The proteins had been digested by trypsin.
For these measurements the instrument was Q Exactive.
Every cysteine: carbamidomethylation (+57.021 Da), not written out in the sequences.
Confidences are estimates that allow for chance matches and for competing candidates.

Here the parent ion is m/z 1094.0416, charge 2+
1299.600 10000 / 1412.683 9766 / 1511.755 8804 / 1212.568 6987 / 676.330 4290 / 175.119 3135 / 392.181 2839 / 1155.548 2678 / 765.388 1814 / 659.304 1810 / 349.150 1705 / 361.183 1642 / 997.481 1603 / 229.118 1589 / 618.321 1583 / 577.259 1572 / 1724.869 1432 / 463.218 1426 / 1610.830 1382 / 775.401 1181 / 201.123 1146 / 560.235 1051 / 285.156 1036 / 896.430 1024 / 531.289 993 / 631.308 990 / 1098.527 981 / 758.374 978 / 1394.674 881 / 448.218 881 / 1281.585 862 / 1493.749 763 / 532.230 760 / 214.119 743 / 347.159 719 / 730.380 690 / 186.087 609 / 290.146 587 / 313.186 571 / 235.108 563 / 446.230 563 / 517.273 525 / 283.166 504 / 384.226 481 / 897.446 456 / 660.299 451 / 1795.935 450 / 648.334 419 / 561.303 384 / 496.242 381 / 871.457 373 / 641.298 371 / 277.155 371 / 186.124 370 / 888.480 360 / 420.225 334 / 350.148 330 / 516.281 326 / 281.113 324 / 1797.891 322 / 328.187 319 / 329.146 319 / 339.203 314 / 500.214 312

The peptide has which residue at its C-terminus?
Arginine (R)

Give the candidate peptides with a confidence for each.
DLYANVVLSGGTTMFSGIADR, 0.99

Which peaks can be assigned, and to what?
y1 175.119, y2 290.146, y3 361.183, y5 531.289, y6 618.321, y7 765.388, y8 896.430, y9 997.481, y10 1098.527, y11 1155.548, y12 1212.568, y13 1299.600, y14 1412.683, y15 1511.755, y16 1610.830, y17 1724.869, b2 229.118, b3 392.181, b4 463.218, b5 577.259, b6 676.330, b7 775.401, b8 888.480, y13-18 1281.585, y13-18^2 641.298, y14-18 1394.674, y15-18 1493.749, b5-17 560.235, b6-17 659.304, b7-17 758.374, b8-17 871.457, a2 201.123, a6 648.334, int. AN 186.087, int. NV-28 186.124, int. NV 214.119, int. YA 235.108, int. LY 277.155, int. ANV 285.156, int. NVV 313.186, int. YAN 349.150, int. ANVV 384.226, int. YANV 448.218

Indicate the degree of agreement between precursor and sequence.
m/z calculated: 1094.0412. Resulting error: +0.4 ppm.

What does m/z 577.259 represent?
The signal at m/z 577.259 corresponds to b5, namely the first 5 residues (DLYAN), charge 1+.

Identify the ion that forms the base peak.
m/z: 1299.600 | Ion: y13 | Description: the last 13 residues (SGGTTMFSGIADR), charge 1+